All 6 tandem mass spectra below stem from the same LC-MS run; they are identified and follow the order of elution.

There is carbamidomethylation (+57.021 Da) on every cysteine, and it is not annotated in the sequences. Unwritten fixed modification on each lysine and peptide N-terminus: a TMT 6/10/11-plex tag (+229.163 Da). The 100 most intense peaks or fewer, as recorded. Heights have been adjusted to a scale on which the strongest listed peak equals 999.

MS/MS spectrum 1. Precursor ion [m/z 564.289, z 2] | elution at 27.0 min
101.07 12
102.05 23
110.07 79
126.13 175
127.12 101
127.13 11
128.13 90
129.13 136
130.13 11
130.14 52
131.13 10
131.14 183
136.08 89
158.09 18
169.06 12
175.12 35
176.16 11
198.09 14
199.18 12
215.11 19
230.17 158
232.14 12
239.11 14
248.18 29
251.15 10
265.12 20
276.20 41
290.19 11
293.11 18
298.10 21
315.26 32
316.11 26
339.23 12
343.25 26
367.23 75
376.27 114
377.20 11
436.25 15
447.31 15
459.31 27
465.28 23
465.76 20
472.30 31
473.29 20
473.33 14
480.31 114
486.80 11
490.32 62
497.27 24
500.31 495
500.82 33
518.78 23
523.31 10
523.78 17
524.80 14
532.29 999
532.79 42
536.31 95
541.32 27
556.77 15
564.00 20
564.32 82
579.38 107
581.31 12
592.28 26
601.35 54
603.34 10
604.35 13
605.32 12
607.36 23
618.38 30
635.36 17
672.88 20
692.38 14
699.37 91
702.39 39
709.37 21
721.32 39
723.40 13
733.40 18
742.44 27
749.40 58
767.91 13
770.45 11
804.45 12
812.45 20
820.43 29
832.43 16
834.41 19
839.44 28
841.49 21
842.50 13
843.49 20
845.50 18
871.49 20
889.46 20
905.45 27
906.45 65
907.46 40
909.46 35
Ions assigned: y1 +R at 175.12, y2 +G at 232.14, b1 +I at 343.25, b2 +E at 472.30, b3 +Y at 635.36, b4 +G at 692.38, b5 +G at 749.40, y1-NH3 at 158.09, y2-NH3 at 215.11, y6-CH4SO at 592.28, y7-CH4SO at 721.32, b6-CH4SO at 832.43, b7-CH4SO at 889.46, a1 at 315.26, a3 at 607.36, prec-CH4SO²⁺ at 532.29, E immonium at 102.05, Y immonium at 136.08, tag ion at 230.17, reporter ion at 126.13, reporter ion at 127.12, reporter ion at 127.13, reporter ion at 128.13, reporter ion at 129.13, reporter ion at 130.13, reporter ion at 130.14, reporter ion at 131.13, reporter ion at 131.14, prec-CH4SO²⁺ 13C at 532.79
Peptide matches:
#1 IEYGGM(ox)GR | high, 90%
Chemical formula: C45[13C]4H79N12[15N]O15S | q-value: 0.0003 | Species: Felis catus | Precursor neutral mass: 1126.563 Da

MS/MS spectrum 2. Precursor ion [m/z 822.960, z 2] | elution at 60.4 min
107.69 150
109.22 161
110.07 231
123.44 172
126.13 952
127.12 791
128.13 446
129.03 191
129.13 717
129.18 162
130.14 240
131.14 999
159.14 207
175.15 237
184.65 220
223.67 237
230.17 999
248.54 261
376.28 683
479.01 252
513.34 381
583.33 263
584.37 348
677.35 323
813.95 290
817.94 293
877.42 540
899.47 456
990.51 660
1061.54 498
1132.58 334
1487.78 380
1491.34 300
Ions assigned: y1 +K at 376.28, y2 +H at 513.34, y3 +A at 584.37, b4 at 677.35, b6 +EA at 877.42, b7 +L at 990.51, b8 +A at 1061.54, b9 +A at 1132.58, prec-H2O²⁺ at 813.95, H immonium at 110.07, tag ion at 230.17, reporter ion at 126.13, reporter ion at 127.12, reporter ion at 128.13, reporter ion at 129.13, reporter ion at 130.14, reporter ion at 131.14
Peptide matches:
#1 GNFEEALAAHK | very high, 99%
Chemical formula: C68[13C]8H119N17[15N]2O21 | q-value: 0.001 | Species: Felis catus | Precursor neutral mass: 1643.905 Da

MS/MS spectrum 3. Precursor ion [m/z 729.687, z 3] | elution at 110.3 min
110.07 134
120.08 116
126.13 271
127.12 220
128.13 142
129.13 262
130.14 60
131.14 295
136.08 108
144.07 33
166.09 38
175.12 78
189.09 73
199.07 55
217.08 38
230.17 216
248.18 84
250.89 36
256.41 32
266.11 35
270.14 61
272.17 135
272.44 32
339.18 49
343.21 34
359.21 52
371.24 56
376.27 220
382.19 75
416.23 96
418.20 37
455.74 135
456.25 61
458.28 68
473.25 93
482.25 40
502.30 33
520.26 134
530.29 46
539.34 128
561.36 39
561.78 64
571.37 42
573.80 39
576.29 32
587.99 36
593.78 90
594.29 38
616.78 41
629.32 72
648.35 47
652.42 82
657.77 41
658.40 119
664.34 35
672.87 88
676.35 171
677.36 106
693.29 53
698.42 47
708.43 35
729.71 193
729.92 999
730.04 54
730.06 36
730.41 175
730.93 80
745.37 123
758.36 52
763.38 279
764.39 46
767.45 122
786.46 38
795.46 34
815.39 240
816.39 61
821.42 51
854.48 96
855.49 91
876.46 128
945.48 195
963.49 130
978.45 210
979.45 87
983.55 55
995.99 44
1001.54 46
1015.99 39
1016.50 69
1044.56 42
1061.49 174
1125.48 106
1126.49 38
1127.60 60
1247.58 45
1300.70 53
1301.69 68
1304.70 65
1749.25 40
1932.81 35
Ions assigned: y1 +R at 175.12, y2 +P at 272.17, y3 +V at 371.24, y5 +EE at 629.32, y6 +E at 758.36, y7 +G at 815.39, y8 +Y at 978.45, y9 +M(ox) at 1125.48, b1 +E at 359.21, b2 +G at 416.23, b4 +PY at 676.35, b5 +S at 763.38, b6 +I at 876.46, b7 +S at 963.49, y9-CH4SO at 1061.49, y11-CH4SO at 1247.58, b5-H2O at 745.37, b7-H2O at 945.48, b8-H2O at 1044.56, a4 at 648.35, Y immonium at 136.08, tag ion at 230.17, reporter ion at 126.13, reporter ion at 127.12, reporter ion at 128.13, reporter ion at 129.13, reporter ion at 130.14, reporter ion at 131.14, b4 13C at 677.36, b5 13C at 764.39, y7 13C at 816.39, y8 13C at 979.45, y9 13C at 1126.49
Peptide matches:
#1 EGPYSISVM(ox)YGEEEVPR | very high, 99%
Chemical formula: C93[13C]4H148N21[15N]O33S | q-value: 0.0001 | Species: Felis catus | Precursor neutral mass: 2186.039 Da

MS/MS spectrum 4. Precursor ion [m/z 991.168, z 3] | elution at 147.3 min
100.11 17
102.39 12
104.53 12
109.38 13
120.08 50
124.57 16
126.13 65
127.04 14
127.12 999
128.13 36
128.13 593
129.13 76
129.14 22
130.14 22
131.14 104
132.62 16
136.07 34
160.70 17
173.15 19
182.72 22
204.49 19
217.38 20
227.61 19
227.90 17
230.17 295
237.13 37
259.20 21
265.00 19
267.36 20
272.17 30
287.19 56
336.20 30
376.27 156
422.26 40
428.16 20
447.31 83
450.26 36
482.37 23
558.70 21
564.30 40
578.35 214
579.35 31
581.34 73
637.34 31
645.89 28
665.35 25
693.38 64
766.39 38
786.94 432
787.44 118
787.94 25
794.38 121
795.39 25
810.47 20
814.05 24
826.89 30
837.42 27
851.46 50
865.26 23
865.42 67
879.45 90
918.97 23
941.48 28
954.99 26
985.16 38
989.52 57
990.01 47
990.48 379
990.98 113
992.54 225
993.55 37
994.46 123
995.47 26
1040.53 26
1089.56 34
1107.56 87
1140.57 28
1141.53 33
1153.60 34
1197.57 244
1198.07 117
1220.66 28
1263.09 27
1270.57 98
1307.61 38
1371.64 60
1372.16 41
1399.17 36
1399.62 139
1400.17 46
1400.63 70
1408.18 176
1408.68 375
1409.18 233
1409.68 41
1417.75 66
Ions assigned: y1 +K at 376.27, y2 +A at 447.31, y3 +M at 578.35, y4 +D at 693.38, y5 +W at 879.45, y7 +DL at 1107.56, y8 +I at 1220.66, y11²⁺ +PRV at 786.94, y12²⁺ +E at 851.46, y14²⁺ +FE at 989.52, y16²⁺ +AE at 1089.56, b1 +G at 287.19, b2 +Y at 450.26, b4 +GG at 564.30, b5 +T at 665.35, b6 +E at 794.38, b7 +A at 865.42, b8 +E at 994.46, b9 +F at 1141.53, b10 +E at 1270.57, b11 +E at 1399.62, b13²⁺ +PR at 826.89, b19²⁺ at 1197.57, b20²⁺ +M at 1263.09, a1 at 259.20, a2 at 422.26, a5 at 637.34, a6 at 766.39, a7 at 837.42, prec-H2O³⁺ at 985.16, int. PRVID at 581.34, F immonium at 120.08, Y immonium at 136.07, tag ion at 230.17, reporter ion at 126.13, reporter ion at 127.12, reporter ion at 128.13, reporter ion at 128.13, reporter ion at 129.13, reporter ion at 129.14, reporter ion at 130.14, reporter ion at 131.14, y3 13C at 579.35, y11²⁺ 13C at 787.44, y11²⁺ 13C2 at 787.94, b6 13C at 795.39, y14²⁺ 13C at 990.01, b8 13C at 995.47, b19²⁺ 13C at 1198.07, b11 13C at 1400.63
Peptide matches:
#1 GYGGTEAEFEEPRVIDLWDMAK | very high, 99%
Chemical formula: C128[13C]8H205N29[15N]2O41S | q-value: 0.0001 | Species: Felis catus | Precursor neutral mass: 2970.482 Da

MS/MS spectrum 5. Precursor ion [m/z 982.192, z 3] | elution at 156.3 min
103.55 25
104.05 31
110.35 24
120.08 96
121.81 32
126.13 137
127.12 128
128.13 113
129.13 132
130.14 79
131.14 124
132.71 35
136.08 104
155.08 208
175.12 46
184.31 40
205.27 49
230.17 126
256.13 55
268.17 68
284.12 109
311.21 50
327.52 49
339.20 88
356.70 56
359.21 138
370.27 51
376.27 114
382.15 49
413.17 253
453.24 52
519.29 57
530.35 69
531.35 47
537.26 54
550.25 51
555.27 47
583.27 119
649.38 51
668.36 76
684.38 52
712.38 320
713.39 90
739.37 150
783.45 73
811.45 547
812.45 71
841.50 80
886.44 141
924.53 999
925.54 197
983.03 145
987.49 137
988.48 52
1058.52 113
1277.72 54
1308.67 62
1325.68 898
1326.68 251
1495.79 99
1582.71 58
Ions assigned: y1 +R at 175.12, y5 at 519.29, y7 +GY at 739.37, y8 +F at 886.44, y9 +T at 987.49, y10 +A at 1058.52, y13 +PGL at 1325.68, y15 +GL at 1495.79, b1 +E at 359.21, b4 +PQQ at 712.38, b5 +V at 811.45, b6 +I at 924.53, a5 at 783.45, int. PG at 155.08, int. IPG at 268.17, int. PGE at 284.12, int. PGLA at 339.20, int. PGEE at 413.17, int. PQQV at 453.24, int. PGEELG at 583.27, F immonium at 120.08, Y immonium at 136.08, tag ion at 230.17, reporter ion at 126.13, reporter ion at 127.12, reporter ion at 128.13, reporter ion at 129.13, reporter ion at 130.14, reporter ion at 131.14, b4 13C at 713.39, b5 13C at 812.45, b6 13C at 925.54, y13 13C at 1326.68
Peptide matches:
#1 EPQQVIPGEELGLPGLATFGYSLSGR | high, 90%
Chemical formula: C130[13C]4H211N32[15N]O41 | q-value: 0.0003 | Species: Felis catus | Precursor neutral mass: 2943.554 Da

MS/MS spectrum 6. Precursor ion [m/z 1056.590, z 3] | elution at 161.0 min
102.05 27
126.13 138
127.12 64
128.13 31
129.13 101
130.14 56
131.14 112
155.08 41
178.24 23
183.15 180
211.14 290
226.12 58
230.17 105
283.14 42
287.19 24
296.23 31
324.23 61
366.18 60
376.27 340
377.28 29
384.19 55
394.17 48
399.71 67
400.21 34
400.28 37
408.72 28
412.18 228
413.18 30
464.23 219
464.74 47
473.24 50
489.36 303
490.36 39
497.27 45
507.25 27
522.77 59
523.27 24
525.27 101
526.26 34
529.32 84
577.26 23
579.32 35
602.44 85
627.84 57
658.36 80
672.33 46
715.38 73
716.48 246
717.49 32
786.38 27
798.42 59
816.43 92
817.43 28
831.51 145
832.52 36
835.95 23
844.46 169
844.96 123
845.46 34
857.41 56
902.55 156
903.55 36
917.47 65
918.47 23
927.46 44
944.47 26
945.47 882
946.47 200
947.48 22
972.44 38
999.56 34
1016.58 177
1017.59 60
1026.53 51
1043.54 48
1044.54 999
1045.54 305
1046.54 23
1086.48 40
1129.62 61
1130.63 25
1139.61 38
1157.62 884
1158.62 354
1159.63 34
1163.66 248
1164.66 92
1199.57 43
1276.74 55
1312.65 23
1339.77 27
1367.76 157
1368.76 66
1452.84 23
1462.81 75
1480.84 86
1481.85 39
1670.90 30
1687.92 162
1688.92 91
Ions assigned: y1 +K at 376.27, y2 +I at 489.36, y3 +I at 602.44, y4 +N at 716.48, y5 +D at 831.51, y6 +A at 902.55, y7 +N at 1016.58, y8 +F at 1163.66, y9 +I at 1276.74, y11 +GE at 1462.81, y14 +PGA at 1687.92, y14²⁺ at 844.46, b1 +G at 287.19, b2 +I at 400.28, b3 +E at 529.32, b4 +E at 658.36, b5 +G at 715.38, b6 +T at 816.43, b7 +E at 945.47, b8 +V at 1044.54, b9 +I at 1157.62, b11 +PL at 1367.76, b12 +I at 1480.84, y7-NH3 at 999.56, y14-NH3 at 1670.90, y14-NH3²⁺ at 835.95, b6-H2O at 798.42, b7-H2O at 927.46, b8-H2O at 1026.53, b9-H2O at 1139.61, a7 at 917.47, a9 at 1129.62, a11 at 1339.77, a12 at 1452.84, int. PG at 155.08, int. IP-CO at 183.15, int. IP at 211.14, int. PGA at 226.12, int. PGAG at 283.14, int. IPL at 324.23, int. PGAGE at 412.18, int. PGAGEI at 525.27, E immonium at 102.05, tag ion at 230.17, reporter ion at 126.13, reporter ion at 127.12, reporter ion at 128.13, reporter ion at 129.13, reporter ion at 130.14, reporter ion at 131.14, y1 13C at 377.28, int. PGAGE 13C at 413.18, y2 13C at 490.36, int. PGAGEI 13C at 526.26, y4 13C at 717.49, b6 13C at 817.43, y5 13C at 832.52, y14²⁺ 13C at 844.96, y14²⁺ 13C2 at 845.46, y6 13C at 903.55, b7 13C at 946.47, b7 13C2 at 947.48, y7 13C at 1017.59, b8 13C at 1045.54, b8 13C2 at 1046.54, a9 13C at 1130.63, b9 13C at 1158.62, b9 13C2 at 1159.63, y8 13C at 1164.66, b11 13C at 1368.76, b12 13C at 1481.85, y14 13C at 1688.92
Peptide matches:
#1 GIEEGTEVIPLIPGAGEIFNADNIIK | very high, 99%
Chemical formula: C138[13C]8H237N31[15N]2O44 | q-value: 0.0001 | Species: Felis catus | Precursor neutral mass: 3166.748 Da

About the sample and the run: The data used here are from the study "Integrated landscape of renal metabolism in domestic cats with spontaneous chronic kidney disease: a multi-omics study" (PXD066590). The sample was prepared from Felis catus. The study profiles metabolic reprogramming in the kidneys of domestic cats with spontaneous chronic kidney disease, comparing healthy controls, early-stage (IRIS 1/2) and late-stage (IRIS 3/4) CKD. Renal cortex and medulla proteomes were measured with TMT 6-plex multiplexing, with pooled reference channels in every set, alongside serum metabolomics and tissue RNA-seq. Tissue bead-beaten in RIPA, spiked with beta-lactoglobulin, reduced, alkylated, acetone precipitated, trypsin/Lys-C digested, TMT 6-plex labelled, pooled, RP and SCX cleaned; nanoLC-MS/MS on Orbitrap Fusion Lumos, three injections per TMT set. Sample conditions: material: kidney cortex. The digesting enzyme was trypsin. Spectra were acquired on Orbitrap Fusion Lumos.